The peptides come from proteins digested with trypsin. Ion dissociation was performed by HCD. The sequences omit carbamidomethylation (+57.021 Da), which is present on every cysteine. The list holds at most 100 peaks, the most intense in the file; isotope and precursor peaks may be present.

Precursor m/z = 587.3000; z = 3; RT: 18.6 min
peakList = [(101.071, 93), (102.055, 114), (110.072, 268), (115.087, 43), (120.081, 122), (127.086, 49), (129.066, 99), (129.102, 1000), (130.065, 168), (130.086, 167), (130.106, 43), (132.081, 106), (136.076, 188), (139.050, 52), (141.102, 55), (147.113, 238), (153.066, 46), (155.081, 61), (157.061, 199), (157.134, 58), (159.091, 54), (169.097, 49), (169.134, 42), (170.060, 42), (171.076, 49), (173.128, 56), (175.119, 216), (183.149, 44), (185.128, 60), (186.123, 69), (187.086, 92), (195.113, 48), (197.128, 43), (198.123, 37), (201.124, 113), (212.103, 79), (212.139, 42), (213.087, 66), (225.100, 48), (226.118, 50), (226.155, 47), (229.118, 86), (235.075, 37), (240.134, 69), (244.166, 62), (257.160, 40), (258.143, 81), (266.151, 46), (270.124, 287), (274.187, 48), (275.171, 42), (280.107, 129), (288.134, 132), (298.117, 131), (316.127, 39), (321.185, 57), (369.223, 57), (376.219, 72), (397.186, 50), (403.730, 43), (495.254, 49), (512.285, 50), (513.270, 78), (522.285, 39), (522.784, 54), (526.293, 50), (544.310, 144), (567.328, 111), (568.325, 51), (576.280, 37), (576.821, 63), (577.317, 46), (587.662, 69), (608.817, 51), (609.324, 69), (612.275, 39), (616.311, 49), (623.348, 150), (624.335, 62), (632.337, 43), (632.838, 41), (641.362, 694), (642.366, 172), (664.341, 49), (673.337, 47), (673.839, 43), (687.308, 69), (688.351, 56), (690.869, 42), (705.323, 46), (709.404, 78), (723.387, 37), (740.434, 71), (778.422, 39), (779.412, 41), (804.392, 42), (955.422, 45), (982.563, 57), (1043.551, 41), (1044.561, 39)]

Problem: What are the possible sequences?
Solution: EWVESM(ox)GGKVPPATQK
Confidence: 90%

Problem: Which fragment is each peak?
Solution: 101.071 Imm-Q; 102.055 a1; 129.102 y1-H2O; 130.086 y1-NH3; 130.106 y1-H2O isotope; 147.113 y1; 159.091 Imm-W; 257.160 y2-H2O; 258.143 y2-NH3; 266.151 PPA internal; 275.171 y2; 288.134 a2; 298.117 b2-H2O; 316.127 b2; 321.185 y6++; 376.219 y3; 397.186 b3-H2O; 495.254 PPATQ internal; 526.293 y5-H2O; 544.310 y5; 576.821 y12-CH4SO++; 608.817 y12++; 609.324 y12++ isotope; 623.348 y6-H2O; 624.335 y6-NH3; 641.362 y6; 642.366 y6 isotope; 664.341 y13-H2O++; 673.337 y13++; 673.839 y13++ isotope; 740.434 y7; 982.563 y10

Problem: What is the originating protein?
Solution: Putative protein FAM10A5 (ST13P5, Q8NFI4), residues 33 to 48; number of other genes with the same peptide: 1.

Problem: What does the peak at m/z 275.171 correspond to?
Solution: The annotation at m/z 275.171 is y2, which stands for the last 2 residues (QK), charge 1+.